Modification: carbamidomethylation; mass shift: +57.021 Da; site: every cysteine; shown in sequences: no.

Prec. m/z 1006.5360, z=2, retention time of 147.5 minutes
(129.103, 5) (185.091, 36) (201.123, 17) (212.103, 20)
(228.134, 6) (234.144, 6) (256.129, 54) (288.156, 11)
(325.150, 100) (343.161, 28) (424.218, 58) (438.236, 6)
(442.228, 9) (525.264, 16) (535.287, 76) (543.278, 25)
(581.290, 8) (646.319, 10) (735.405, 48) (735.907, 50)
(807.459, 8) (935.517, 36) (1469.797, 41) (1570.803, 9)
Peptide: [Acetyl]-AAASVTPPGSLELLQPGFSK (90%)
Chemical formula: C91H146N22O29 | Calculated monoisotopic mass: 2011.0626 Da | Precursor error: -2.6 ppm | Share of listed intensity explained: 89% | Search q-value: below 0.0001 | Protein match: TNF receptor-associated factor 2 (TRAF2, Q12933) | Taxon: Homo sapiens | Order not shown by the fragments: A1-A2, P7-Q15, G17-F18, S19-K20
What each peak is:
ion	m/z
b4-H2O	325.150
y5	535.287
b5-H2O	424.218
b3	256.129
y14 2+ isotope	735.907
y14 2+	735.405
y14	1469.797
b2	185.091
b4	343.161
b6	543.278
VT internal	201.123
b6-H2O	525.264
SVT internal	288.156
y6-NH3	646.319
b5	442.228
PPGSLE internal	581.290
a3	228.134
y4	438.236
y2	234.144
y1-H2O	129.103

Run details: The sample comes from Homo sapiens. The sample: strain: U2OS; material: cells. Proteins were cut into peptides with trypsin. Data acquired on Q Exactive.